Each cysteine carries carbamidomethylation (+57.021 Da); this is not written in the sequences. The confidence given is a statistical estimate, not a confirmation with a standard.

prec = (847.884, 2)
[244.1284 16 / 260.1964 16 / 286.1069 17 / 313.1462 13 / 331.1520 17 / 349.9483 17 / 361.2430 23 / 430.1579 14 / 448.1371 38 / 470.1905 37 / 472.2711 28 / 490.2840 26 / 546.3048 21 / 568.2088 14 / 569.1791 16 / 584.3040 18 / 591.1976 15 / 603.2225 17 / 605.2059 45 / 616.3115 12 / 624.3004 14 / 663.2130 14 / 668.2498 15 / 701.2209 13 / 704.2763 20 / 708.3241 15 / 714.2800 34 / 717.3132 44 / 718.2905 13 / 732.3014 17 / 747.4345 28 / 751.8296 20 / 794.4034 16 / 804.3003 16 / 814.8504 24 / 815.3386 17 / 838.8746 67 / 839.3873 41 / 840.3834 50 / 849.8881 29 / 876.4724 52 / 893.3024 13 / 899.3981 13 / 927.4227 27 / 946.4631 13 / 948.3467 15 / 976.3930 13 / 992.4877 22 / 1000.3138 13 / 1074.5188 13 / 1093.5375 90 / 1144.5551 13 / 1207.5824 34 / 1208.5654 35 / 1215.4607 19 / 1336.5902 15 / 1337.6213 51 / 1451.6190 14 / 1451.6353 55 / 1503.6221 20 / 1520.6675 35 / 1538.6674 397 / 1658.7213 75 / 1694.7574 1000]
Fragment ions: y2 +LK (260.1964); y3 +T (361.2430); y4 +E (490.2840); y6 +EK (747.4345); y7 +E (876.4724); y10 +DTD (1207.5824); y11 +E (1336.5902); y12 +D (1451.6353); y13 +S (1538.6674); b3 +GVS (244.1284); b6 +DED (603.2225); b7 +T (704.2763); b9 +DE (948.3467); b13 2+ (718.2905); y4-H2O (472.2711); y9-H2O (1074.5188); y12-H2O 2+ (717.3132); y13-H2O (1520.6675); b5-H2O (470.1905); precursor-H2O 2+ (838.8746); precursor (1694.7574)
Possible peptides:
- GVSDEDTDEEKETLK (0.99)
Calculated mass: 1693.7530 Da
Backbone bonds with an ion: 11 of 14
Source protein: Rab GTPase-activating protein 1 (Rabgap1, A2AWA9)
Protein positions: 985-999
Precursor neutral mass: 1693.753 Da

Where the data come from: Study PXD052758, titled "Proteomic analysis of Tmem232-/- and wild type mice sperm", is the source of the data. The sample under study is from Mus musculus. The sample: material: sperm from caudal epididymis; time: 8 weeks old; multiplexed genotypes: Tmem232 knockout and wild type. Digestion of the proteins employed trypsin. Spectra were acquired on timsTOF Pro. These are deconvoluted peaks, so an ion of higher charge, the precursor included, can appear at its 1+ m/z.